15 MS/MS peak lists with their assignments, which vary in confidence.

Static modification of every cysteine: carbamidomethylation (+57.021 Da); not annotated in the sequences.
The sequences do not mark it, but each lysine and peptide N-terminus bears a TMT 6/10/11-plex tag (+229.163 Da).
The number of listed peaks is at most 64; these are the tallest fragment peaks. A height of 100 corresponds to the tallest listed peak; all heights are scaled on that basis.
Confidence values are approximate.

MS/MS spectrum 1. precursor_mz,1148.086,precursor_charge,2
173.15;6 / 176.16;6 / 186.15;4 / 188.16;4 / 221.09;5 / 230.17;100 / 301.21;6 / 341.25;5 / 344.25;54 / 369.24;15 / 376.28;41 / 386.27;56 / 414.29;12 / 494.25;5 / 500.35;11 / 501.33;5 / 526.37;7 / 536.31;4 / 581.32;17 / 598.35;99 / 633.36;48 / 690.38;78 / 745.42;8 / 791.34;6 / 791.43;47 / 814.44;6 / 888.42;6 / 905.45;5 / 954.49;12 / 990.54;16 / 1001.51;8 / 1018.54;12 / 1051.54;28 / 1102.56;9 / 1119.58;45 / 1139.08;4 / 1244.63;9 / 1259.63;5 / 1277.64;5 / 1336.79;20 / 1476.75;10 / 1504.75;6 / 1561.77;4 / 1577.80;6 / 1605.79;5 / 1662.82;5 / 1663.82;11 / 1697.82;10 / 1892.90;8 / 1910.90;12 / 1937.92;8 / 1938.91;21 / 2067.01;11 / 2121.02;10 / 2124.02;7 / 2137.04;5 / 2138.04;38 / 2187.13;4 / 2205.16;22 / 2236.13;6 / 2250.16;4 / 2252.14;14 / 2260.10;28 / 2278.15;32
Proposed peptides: unassigned

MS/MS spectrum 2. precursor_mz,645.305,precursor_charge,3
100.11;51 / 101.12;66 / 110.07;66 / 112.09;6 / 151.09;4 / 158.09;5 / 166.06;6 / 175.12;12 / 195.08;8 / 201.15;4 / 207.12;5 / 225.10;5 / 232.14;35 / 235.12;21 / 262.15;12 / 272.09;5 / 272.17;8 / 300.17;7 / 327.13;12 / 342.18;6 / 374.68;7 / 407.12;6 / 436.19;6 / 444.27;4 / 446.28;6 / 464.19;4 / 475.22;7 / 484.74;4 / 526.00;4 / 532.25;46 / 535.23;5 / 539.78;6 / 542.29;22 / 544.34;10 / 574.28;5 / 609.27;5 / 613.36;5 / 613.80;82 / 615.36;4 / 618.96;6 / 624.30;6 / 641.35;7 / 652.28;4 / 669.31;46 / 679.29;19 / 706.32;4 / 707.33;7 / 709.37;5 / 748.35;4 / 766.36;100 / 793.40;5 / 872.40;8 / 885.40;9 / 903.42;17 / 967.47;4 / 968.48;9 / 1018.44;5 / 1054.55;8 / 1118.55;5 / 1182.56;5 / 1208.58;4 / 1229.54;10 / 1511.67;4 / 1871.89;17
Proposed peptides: unidentified

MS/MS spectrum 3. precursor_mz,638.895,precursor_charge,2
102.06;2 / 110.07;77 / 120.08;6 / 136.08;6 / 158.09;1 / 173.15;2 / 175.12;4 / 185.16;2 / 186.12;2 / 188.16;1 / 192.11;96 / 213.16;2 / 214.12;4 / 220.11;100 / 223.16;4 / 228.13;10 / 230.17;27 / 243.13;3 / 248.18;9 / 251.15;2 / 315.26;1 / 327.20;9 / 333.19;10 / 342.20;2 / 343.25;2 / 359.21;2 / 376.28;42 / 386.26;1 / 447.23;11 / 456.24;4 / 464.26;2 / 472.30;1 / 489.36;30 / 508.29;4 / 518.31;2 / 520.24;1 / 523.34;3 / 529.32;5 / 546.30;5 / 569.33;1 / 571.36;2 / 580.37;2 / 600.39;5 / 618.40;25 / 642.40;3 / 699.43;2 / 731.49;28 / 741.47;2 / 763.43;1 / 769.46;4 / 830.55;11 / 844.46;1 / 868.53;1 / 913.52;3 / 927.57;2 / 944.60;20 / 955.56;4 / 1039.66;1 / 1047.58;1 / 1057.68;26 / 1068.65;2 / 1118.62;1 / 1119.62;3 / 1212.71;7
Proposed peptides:
1. TSQLELK, 0.45
2. something else, 0.55
Assignments: [(376.28, "y1"), (489.36, "y2"), (618.40, "y3"), (731.49, "y4"), (546.30, "b3"), (600.39, "y3-H2O"), (518.31, "a3"), (102.06, "immonium E"), (230.17, "tag ion")]

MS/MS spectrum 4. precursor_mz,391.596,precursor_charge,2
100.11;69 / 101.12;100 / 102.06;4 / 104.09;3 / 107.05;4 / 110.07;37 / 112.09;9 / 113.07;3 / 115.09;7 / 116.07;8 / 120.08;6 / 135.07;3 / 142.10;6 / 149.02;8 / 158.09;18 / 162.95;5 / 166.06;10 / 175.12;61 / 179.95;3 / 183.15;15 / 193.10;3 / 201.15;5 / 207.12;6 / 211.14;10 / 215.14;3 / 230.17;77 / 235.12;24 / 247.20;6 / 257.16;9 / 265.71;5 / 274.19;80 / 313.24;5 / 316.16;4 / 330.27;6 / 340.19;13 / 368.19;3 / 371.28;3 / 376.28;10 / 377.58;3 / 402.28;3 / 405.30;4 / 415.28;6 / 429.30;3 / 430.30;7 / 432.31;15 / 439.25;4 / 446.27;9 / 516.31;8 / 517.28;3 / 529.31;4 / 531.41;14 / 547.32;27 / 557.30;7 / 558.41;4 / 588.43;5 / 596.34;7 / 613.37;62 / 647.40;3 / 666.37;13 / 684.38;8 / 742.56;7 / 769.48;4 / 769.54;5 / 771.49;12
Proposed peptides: none found

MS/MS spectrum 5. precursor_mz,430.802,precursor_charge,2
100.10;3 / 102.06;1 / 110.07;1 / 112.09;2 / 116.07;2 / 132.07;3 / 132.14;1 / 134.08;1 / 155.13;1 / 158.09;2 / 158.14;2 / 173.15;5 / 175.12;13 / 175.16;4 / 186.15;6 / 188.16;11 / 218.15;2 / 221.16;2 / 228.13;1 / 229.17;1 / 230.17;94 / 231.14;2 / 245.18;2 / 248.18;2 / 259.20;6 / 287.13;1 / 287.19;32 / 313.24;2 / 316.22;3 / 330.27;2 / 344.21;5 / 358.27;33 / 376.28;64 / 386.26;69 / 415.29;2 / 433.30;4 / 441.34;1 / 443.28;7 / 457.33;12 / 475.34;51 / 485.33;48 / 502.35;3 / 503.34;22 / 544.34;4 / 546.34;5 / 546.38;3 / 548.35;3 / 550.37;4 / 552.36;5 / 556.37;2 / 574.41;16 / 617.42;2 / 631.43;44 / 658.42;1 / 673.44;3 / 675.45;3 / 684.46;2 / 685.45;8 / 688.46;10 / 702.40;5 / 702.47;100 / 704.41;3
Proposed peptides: no peptide assigned

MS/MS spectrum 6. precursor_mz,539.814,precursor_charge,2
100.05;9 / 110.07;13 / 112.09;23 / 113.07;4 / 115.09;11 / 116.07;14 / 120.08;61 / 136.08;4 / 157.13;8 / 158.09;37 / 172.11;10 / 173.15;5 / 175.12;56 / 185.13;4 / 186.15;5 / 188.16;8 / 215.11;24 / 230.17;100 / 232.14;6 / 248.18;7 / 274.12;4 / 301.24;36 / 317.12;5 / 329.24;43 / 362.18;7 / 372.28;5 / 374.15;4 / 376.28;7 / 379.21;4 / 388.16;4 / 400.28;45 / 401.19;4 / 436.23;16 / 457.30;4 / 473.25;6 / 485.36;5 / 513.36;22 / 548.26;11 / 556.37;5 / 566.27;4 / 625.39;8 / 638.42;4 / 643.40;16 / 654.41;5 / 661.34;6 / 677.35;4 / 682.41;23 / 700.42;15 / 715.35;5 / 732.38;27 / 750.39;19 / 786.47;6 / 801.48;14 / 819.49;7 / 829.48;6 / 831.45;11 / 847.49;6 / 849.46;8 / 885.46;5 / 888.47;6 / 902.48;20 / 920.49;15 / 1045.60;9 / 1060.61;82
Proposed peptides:
1. VINQYGR, 0.25
2. something else, 0.75
Assignments: [(175.12, "y1"), (232.14, "y2"), (750.39, "y6"), (329.24, "b1"), (556.37, "b3"), (847.49, "b5"), (158.09, "y1-NH3"), (215.11, "y2-NH3"), (829.48, "b5-H2O"), (301.24, "a1"), (819.49, "a5"), (112.09, "immonium R-NH3"), (136.08, "immonium Y"), (230.17, "tag ion")]

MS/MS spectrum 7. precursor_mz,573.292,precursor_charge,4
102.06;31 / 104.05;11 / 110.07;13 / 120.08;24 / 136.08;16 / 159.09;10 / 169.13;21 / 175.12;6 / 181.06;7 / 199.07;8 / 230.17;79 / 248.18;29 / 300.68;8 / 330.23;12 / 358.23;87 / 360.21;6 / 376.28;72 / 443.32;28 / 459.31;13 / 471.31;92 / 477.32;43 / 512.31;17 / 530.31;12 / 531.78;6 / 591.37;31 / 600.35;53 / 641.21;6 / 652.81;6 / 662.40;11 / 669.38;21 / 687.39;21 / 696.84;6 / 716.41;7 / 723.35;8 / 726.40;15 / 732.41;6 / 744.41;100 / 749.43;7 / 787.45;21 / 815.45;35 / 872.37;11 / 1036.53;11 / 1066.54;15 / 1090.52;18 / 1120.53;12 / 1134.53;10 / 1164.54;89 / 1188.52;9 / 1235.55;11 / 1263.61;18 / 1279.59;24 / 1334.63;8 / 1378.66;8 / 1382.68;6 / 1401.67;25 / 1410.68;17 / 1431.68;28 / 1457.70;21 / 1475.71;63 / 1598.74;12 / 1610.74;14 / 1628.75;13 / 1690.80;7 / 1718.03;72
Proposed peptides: not identified

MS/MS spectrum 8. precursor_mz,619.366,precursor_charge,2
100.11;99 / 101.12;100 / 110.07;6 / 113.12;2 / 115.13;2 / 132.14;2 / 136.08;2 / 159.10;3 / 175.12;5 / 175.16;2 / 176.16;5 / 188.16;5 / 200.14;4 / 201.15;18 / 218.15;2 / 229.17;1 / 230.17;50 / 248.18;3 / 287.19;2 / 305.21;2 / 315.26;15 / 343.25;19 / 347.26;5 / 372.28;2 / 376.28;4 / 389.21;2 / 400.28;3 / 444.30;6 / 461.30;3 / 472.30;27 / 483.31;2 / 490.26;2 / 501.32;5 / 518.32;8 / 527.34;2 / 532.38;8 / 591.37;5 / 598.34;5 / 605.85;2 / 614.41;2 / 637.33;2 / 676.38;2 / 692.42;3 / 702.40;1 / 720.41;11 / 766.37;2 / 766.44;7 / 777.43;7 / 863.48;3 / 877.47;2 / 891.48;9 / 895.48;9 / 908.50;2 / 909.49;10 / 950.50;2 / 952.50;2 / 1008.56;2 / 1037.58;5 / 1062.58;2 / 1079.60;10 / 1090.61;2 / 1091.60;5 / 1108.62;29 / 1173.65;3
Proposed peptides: unidentified

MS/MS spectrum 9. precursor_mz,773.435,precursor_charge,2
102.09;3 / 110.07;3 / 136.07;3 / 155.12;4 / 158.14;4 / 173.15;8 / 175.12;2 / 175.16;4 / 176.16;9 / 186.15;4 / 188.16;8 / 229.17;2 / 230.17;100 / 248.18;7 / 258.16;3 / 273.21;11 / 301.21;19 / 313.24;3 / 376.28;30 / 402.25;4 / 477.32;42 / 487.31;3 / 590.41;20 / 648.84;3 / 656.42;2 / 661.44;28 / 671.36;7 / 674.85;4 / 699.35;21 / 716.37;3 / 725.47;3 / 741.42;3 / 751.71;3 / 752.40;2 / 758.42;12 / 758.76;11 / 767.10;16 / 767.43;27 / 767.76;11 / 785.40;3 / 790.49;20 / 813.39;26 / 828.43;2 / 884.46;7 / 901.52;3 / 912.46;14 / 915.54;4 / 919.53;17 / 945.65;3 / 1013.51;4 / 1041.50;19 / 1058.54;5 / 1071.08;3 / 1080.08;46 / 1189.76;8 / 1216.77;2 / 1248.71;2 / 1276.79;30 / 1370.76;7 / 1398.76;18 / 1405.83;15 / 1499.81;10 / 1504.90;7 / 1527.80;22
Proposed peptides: no reliable match

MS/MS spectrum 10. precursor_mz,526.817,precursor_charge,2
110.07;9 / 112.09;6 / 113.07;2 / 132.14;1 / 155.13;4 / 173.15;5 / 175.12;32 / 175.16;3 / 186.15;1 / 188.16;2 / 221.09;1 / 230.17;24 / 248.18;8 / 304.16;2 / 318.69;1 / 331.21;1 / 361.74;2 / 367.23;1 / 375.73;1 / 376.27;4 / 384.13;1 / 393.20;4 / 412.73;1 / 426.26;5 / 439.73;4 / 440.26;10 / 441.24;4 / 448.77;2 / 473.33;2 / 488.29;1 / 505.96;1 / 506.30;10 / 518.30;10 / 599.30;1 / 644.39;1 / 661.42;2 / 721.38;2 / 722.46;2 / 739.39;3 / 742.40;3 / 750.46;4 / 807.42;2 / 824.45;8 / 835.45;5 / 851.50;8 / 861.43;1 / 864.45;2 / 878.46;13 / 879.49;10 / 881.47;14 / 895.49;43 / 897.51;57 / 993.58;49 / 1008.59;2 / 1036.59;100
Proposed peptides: no reliable match

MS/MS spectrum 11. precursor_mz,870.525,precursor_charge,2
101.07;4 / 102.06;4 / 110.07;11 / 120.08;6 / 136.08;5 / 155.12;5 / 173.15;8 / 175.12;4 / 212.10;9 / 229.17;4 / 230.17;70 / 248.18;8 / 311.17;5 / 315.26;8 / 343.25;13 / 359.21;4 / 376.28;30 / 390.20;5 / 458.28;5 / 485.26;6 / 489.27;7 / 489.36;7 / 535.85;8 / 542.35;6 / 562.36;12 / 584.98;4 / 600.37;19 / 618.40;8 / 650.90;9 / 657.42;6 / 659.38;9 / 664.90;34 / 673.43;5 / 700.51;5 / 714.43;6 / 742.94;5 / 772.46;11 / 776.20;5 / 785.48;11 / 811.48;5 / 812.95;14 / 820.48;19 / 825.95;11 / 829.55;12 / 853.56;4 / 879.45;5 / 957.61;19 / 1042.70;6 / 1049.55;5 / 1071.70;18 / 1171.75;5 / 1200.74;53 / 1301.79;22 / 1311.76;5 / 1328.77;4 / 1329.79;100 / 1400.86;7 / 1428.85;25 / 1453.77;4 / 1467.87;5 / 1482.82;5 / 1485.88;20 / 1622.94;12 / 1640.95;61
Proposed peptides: none found

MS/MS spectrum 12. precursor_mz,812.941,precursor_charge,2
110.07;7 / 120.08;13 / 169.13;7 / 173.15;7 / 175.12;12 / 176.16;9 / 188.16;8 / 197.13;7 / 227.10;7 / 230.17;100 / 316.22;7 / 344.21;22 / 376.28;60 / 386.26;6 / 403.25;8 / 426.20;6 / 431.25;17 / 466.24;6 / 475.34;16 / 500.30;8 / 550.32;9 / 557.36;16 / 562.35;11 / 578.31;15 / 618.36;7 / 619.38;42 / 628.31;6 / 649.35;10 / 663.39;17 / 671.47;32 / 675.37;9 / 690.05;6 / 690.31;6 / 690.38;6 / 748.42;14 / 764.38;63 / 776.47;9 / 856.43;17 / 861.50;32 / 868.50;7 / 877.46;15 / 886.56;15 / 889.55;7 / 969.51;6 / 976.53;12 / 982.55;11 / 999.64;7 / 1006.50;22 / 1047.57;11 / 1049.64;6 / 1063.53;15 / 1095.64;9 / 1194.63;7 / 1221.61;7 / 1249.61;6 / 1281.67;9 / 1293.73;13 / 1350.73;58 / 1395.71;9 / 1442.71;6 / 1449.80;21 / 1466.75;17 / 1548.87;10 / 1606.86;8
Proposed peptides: none found

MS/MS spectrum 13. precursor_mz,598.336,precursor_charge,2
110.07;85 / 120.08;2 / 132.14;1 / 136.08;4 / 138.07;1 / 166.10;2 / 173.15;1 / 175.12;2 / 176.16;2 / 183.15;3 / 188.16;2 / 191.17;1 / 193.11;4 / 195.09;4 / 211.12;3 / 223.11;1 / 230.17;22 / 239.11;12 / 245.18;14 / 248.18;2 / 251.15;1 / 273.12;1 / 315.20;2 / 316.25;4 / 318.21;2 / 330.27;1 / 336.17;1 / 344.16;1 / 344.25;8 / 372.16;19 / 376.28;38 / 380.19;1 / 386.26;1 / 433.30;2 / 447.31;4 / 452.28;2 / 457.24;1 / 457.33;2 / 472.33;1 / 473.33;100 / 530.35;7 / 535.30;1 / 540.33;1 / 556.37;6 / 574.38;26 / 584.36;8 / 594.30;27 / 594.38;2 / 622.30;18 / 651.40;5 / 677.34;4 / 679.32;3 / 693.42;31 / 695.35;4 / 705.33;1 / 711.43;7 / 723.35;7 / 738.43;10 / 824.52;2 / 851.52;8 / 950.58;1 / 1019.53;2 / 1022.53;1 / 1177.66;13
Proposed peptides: no reliable match

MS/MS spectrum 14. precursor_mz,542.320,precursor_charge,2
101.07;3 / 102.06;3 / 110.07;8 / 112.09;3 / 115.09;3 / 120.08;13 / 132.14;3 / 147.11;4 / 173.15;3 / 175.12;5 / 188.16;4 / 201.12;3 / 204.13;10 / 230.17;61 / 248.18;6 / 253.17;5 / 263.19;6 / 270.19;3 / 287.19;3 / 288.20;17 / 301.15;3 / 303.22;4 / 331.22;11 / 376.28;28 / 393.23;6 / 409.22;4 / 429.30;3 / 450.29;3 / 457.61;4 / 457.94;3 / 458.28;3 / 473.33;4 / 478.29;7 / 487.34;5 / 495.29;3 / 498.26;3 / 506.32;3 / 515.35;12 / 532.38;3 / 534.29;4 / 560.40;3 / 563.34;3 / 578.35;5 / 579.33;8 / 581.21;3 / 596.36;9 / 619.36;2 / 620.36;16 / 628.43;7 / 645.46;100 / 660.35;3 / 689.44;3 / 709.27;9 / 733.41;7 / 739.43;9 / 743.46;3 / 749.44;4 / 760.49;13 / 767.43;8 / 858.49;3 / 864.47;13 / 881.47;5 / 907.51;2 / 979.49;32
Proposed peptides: no peptide assigned

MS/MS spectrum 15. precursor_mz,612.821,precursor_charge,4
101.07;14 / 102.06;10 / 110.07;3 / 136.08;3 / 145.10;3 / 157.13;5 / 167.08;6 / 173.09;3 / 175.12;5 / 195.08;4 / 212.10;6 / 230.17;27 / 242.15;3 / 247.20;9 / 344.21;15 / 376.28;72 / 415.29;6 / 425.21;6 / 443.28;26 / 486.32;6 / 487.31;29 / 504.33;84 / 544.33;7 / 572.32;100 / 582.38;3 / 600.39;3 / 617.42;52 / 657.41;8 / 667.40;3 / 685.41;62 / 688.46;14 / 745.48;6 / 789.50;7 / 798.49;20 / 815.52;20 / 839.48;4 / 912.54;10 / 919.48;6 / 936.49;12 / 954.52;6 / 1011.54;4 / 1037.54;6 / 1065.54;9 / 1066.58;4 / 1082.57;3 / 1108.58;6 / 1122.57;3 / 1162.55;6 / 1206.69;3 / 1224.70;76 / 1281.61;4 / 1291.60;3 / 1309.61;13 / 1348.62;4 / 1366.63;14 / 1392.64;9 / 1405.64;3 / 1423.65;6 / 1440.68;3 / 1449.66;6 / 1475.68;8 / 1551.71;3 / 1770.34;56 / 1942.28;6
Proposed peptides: not identified

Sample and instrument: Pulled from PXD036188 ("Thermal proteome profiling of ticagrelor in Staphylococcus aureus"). Derived from Staphylococcus aureus. Two-dimensional thermal proteome profiling (temperature and ticagrelor concentration) was used to find proteins whose stability or abundance changes when Staphylococcus aureus lysate or live cells are exposed to the antiplatelet drug ticagrelor. This was part of a study of drug combinations in Gram-positive bacteria, where ticagrelor synergised with cationic antibiotics. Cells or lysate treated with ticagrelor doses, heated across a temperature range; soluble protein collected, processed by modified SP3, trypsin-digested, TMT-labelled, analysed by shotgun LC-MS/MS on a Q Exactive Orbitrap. Cleaved with trypsin. Instrument used: Q Exactive.